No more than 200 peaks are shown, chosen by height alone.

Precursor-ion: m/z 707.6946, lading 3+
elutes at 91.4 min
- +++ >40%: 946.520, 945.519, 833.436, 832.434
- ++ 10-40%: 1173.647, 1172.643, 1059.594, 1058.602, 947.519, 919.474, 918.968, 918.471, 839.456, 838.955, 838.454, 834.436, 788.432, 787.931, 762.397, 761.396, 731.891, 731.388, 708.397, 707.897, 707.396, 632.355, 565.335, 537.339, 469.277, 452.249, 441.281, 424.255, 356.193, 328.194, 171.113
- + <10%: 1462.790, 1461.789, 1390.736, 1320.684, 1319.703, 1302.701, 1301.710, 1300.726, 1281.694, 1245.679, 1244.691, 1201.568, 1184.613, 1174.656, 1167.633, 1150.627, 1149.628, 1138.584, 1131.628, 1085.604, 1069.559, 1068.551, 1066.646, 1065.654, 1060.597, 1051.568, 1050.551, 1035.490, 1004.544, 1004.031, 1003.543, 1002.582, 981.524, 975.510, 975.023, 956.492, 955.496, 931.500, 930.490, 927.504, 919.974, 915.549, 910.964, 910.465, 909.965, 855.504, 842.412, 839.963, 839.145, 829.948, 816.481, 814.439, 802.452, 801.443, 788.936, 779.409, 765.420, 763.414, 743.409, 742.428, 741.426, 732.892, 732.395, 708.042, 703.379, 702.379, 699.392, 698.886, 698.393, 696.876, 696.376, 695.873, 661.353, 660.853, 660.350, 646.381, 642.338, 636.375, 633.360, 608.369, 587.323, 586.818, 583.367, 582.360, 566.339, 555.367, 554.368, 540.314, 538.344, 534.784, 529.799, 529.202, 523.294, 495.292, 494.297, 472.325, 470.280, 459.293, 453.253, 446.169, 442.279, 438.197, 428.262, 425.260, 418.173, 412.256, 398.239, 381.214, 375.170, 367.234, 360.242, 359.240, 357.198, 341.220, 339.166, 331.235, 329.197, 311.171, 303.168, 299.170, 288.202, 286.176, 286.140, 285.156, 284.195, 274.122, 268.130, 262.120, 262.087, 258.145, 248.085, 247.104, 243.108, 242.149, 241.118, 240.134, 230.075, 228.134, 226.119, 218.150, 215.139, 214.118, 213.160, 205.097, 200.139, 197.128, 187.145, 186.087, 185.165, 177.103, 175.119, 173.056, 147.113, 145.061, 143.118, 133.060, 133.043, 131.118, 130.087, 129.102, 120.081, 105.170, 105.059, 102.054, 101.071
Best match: N(deam)GLC(cam)TIAAFNKEVNEQLAK
Posterior probability: 0.95
Mods: deamidation on N1 and carbamidomethylation on C4 | Formula: C91H149N25O31S | Share of listed intensity explained: 29% | Backbone bonds with an ion: 16 of 18 | Protein's organism: Bacteroides intestinalis | Measured neutral mass: 2120.062 Da | Order not shown by the fragments: N1-G2, N14-E15
Assigned peaks:
918.97 → y16(2+) 13C
918.47 → y16(2+)
838.45 → y15(2+)
838.96 → y15(2+) 13C
731.39 → y13(2+)
731.89 → y13(2+) 13C
441.28 → y4-H2O
919.47 → y16(2+) 13C2
787.93 → y14(2+)
788.43 → y14(2+) 13C
1173.65 → y10 13C
1172.64 → y10
839.46 → y15(2+) 13C2
133.04 → imm(C(cam))
695.87 → y12(2+)
930.49 → y8
258.15 → a3
129.10 → y1-H2O
696.38 → y12(2+) 13C
702.38 → y6
732.40 → y13(2+) 13C2
218.15 → y2
286.14 → b3
147.11 → y1
919.97 → y16(2+) 13C3
801.44 → y7
909.97 → y16-NH3(2+)
200.14 → y2-H2O
1319.70 → y11
910.47 → y16-NH3(2+) 13C
120.08 → imm(F)
1174.66 → y10 13C2
660.35 → y11(2+)
173.06 → b2
660.85 → y11(2+) 13C
331.24 → y3
529.80 → y9(2+)
586.82 → y10(2+)
587.32 → y10(2+) 13C
788.94 → y14(2+) 13C2
375.17 → internal-LC(cam)T
145.06 → a2
931.50 → y8 13C
418.17 → a4
975.02 → y17(2+)
696.88 → y12(2+) 13C2
829.95 → y15-NH3(2+)
102.05 → imm(E)
910.96 → y16-NH3(2+) 13C2
839.96 → y15(2+) 13C3
286.18 → internal-TIA
802.45 → y7 13C
1461.79 → y13
779.41 → y14-NH3(2+)
661.35 → y11(2+) 13C2
130.09 → y1-NH3
1390.74 → y12
268.13 → b3-H2O
1462.79 → y13 13C
529.20 → b5-H2O
732.89 → y13(2+) 13C3
703.38 → y6 13C
101.07 → imm(Q)
446.17 → b4
459.29 → y4

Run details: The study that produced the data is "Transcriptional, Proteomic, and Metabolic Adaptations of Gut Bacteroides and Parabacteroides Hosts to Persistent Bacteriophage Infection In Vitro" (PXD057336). Digestion: trypsin. Instrument and fragmentation method: Orbitrap Exploris 480, HCD.